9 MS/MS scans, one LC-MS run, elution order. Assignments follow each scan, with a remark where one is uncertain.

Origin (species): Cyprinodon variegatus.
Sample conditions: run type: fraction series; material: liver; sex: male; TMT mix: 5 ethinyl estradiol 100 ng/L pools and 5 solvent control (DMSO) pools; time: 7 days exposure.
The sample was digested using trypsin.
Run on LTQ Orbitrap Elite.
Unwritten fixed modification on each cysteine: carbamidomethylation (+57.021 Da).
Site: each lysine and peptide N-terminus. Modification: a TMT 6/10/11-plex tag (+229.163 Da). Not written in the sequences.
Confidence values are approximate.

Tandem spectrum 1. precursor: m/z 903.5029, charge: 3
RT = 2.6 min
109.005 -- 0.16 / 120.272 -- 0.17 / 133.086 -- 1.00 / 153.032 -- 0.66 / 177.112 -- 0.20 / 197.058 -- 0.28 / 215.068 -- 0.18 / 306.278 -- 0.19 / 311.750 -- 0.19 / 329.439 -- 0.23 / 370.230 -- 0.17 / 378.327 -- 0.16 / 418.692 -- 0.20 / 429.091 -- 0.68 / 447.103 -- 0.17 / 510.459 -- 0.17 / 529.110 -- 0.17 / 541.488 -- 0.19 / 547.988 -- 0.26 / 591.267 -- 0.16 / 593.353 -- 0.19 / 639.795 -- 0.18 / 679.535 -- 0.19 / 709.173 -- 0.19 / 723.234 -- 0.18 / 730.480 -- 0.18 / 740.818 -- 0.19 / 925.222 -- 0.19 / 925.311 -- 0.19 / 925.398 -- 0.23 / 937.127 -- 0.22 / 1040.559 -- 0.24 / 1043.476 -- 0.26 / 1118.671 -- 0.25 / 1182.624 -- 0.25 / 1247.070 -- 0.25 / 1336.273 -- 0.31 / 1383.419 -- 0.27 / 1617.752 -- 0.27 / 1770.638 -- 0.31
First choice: DEMVKKVIEPM[Oxidation]ACEGLR 0.30; else VAQAPPTSAETTVHQSEGRKR 0.20; else DEM[Oxidation]VKKVIEPMACEGLR 0.10
Labelled peaks for the first candidate: 1182.624 = b14^2

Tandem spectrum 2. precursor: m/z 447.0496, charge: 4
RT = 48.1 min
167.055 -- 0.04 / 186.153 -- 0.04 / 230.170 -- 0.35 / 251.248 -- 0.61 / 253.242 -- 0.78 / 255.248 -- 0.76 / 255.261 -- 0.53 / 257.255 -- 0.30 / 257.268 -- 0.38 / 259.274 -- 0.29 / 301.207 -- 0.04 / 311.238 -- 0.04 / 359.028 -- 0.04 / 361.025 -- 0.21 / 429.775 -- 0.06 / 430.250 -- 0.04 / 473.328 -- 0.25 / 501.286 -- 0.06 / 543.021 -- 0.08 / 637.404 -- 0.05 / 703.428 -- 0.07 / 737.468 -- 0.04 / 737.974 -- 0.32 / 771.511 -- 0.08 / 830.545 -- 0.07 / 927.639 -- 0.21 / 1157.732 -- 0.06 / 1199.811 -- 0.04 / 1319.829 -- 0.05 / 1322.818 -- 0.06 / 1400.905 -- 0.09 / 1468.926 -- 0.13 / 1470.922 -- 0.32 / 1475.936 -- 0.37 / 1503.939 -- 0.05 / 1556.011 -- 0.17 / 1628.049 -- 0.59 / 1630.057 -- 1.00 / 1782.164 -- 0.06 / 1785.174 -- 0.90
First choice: AEAKPKPK 0.85
Share of listed intensity explained: 20% | From protein: High mobility group nucleosome binding domain 1b (A0A3Q2DRI4)
Labelled peaks: 473.328 = y2; 927.639 = y4; 301.207 = b1; 430.250 = b2; 501.286 = b3; 429.775 = b4^2; 1785.174 = precursor; 230.170 = intact tag

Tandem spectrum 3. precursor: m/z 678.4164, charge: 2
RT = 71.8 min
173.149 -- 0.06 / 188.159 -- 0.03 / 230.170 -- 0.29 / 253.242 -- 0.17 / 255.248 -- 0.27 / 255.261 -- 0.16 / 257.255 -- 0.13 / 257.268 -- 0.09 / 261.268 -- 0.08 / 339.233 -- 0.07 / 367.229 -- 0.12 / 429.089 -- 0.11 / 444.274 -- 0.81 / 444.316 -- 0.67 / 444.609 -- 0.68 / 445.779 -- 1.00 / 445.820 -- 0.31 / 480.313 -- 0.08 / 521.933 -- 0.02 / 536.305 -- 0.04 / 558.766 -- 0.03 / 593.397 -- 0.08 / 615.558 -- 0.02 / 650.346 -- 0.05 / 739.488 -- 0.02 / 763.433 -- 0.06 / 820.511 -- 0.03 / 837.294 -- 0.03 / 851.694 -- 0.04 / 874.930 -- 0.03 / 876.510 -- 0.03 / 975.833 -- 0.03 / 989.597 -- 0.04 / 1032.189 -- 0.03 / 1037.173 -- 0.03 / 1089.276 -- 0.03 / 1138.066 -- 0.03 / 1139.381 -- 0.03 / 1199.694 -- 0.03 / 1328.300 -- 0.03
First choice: HILLNCK 0.80
Labelled peaks: 536.305 = y2; 650.346 = y3; 763.433 = y4; 876.510 = y5; 989.597 = y6; 367.229 = b1; 480.313 = b2; 593.397 = b3; 820.511 = b5; 339.233 = a1; 230.170 = intact tag

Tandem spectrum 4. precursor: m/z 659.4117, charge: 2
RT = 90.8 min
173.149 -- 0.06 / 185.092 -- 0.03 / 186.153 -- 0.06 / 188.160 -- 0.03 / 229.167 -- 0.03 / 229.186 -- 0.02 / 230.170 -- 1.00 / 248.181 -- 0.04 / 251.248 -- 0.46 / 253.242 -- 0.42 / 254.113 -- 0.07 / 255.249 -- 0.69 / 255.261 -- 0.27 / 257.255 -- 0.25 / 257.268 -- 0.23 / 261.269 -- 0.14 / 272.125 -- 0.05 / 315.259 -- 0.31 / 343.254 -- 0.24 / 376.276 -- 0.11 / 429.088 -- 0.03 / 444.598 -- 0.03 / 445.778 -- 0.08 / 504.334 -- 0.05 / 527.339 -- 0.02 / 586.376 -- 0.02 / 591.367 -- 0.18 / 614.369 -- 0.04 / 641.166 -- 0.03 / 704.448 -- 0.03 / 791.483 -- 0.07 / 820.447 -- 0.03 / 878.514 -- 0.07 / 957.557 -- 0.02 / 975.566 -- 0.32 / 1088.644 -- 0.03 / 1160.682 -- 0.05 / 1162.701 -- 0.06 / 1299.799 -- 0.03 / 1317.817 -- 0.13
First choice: LPSSISQK 0.98
Share of listed intensity explained: 47% | From protein: ATP-binding cassette, sub-family G (WHITE), member 2a (A0A3Q2GG84)
Labelled peaks: 376.276 = y1; 504.334 = y2; 591.367 = y3; 704.448 = y4; 791.483 = y5; 878.514 = y6; 975.566 = y7; 343.254 = b1; 527.339 = b3; 614.369 = b4; 957.557 = y7-H2O; 315.259 = a1; 586.376 = a4; 1317.817 = precursor; 254.113 = internal PSS-H2O; 272.125 = internal PSS; 230.170 = intact tag

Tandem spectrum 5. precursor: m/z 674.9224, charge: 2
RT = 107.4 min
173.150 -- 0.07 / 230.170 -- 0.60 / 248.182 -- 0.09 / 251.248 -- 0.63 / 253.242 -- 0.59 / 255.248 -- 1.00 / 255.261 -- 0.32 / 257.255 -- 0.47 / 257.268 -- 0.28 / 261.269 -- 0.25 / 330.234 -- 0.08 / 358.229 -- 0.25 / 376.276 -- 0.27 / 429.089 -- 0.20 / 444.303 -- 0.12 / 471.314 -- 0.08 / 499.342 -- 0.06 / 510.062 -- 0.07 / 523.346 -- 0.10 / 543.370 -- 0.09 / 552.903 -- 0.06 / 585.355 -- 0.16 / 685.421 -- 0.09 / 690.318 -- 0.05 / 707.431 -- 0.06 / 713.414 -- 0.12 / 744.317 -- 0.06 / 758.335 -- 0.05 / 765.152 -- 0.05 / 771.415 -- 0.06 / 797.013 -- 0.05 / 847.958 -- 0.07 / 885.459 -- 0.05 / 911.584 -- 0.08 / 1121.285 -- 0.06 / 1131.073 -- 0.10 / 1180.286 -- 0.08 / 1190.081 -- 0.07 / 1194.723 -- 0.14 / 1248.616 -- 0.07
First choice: QINQIFK 0.80
Labelled peaks: 376.276 = y1; 523.346 = y2; 358.229 = b1; 471.314 = b2; 585.355 = b3; 713.414 = b4; 330.234 = a1; 685.421 = a4; 230.170 = intact tag

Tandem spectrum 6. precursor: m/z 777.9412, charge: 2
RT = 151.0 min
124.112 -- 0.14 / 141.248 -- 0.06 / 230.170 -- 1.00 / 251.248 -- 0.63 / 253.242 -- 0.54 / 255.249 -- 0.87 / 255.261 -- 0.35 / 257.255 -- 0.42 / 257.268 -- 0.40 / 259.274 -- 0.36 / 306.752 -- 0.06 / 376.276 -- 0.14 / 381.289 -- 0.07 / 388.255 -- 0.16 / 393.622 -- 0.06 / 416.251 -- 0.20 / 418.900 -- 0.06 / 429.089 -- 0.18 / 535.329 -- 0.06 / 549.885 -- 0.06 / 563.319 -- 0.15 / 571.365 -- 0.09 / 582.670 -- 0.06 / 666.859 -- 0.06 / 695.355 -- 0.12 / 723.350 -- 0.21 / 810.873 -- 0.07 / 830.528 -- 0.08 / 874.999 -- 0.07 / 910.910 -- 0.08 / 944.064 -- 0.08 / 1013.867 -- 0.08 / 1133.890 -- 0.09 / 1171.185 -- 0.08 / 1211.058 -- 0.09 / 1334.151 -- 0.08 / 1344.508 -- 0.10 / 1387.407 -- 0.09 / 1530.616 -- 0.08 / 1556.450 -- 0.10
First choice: unassigned

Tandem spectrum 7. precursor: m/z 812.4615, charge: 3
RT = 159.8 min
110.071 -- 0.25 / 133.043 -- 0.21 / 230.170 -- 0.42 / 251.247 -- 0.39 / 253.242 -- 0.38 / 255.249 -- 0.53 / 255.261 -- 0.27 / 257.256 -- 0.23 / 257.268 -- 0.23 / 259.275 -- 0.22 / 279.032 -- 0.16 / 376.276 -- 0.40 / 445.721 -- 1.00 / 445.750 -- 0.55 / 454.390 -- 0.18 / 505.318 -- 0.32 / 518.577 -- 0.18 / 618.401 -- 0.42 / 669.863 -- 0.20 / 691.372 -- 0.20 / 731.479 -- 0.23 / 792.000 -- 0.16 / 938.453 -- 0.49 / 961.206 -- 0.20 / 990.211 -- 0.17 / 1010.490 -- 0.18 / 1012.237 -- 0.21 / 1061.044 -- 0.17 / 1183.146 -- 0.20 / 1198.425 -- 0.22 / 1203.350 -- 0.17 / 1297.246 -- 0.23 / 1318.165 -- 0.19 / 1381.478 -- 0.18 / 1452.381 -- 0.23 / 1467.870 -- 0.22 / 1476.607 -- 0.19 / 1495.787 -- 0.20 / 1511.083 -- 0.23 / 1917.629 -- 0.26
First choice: YAVGSACIGGGQGIAIILEK 0.85
Share of listed intensity explained: 22% | From protein: Acetyl-CoA acyltransferase 2 (A0A3Q2ECR0)
Labelled peaks: 376.276 = y1; 505.318 = y2; 618.401 = y3; 731.479 = y4; 938.453 = b7; 133.043 = immonium C(cam); 230.170 = intact tag

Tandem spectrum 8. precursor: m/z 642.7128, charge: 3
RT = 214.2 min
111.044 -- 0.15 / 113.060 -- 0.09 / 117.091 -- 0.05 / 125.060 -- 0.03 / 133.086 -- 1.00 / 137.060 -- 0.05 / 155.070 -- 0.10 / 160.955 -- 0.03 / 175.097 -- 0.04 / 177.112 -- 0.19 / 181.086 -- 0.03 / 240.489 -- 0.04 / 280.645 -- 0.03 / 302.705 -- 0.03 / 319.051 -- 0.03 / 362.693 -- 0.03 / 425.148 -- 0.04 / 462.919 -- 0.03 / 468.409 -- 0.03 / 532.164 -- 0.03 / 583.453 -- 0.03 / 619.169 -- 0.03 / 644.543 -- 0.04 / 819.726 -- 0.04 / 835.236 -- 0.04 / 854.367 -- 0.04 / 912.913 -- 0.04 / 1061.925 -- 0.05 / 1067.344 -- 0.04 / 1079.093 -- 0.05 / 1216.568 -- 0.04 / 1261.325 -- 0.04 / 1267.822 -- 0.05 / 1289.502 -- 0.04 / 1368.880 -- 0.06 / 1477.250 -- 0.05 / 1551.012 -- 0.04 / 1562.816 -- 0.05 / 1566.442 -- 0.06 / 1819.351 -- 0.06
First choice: no confident match

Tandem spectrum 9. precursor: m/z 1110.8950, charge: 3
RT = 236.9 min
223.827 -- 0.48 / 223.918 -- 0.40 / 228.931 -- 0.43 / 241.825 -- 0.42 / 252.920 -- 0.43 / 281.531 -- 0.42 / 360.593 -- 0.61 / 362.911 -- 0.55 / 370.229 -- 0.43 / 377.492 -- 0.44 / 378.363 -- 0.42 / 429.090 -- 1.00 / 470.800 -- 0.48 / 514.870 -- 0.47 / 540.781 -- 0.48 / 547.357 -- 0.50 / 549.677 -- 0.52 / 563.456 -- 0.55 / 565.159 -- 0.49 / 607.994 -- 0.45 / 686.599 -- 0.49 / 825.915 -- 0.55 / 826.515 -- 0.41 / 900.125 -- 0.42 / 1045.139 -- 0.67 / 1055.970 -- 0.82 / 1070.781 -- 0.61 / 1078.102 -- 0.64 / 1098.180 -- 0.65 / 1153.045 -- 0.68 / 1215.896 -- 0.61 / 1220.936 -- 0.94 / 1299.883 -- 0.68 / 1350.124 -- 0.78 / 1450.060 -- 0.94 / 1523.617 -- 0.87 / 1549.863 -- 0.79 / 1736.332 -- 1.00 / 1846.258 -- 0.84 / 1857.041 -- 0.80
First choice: unknown